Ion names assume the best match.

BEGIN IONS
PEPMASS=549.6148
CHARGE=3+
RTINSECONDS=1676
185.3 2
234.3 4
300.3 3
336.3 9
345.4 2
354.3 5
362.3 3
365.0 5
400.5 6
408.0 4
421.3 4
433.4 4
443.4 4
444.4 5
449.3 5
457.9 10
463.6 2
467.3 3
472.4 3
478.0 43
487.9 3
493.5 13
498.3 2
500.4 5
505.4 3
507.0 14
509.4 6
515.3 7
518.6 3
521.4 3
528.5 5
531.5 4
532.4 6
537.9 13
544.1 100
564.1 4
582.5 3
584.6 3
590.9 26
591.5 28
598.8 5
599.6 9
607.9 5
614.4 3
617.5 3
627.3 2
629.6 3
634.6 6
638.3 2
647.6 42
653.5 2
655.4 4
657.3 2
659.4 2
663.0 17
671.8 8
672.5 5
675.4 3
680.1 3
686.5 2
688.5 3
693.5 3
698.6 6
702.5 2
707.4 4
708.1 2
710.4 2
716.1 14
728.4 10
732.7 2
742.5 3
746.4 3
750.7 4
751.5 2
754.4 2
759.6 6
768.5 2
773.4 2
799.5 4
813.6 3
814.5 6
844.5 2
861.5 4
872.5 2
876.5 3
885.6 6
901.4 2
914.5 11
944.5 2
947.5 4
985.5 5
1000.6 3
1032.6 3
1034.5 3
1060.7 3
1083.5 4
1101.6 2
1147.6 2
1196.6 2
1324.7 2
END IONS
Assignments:
y5	433.4
y7 +EL	675.4
y8 +W	861.5
y10++ +YR	590.9
y11++ +I	647.6
y12++ +H	716.1
y13+++ +S	507.0
b4	467.3
b8	1101.6
b11++ +LAG	671.8
b3-H2O	336.3
b11-H2O++	663.0
y12+++ or b7-H2O++	478.0
Putative peptide: ESHIYRWELAGASK (99%)
Mods: none | Calculated monoisotopic mass: 1645.8213 Da | Intensity explained: 29% | Cleavages seen: 9 of 13 | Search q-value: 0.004 | Observed mass: 1645.823 Da | Residues the ladder does not order: Y5-R6, A10-G11, A12-K14

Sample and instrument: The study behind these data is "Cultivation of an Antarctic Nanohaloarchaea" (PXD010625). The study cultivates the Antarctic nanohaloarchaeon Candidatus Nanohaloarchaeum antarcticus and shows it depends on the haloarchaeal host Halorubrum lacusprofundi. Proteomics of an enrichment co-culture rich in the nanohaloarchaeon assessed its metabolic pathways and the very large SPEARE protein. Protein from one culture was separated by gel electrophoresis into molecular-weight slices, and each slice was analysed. Conditions of this sample: run type: fraction series; organism: Candidatus Nanohaloarchaeum antarcticus with Halorubrum lacusprofundi (enrichment co-culture); material: cells (whole cell protein extract); extract: SDS-PAGE gel slice, in-gel trypsin digest; fraction: gel slice below 52 kDa. Proteolytic enzyme: trypsin. The instrument was Orbitrap Fusion Lumos. Fragments were measured at unit resolution, so match them within 0.5 m/z.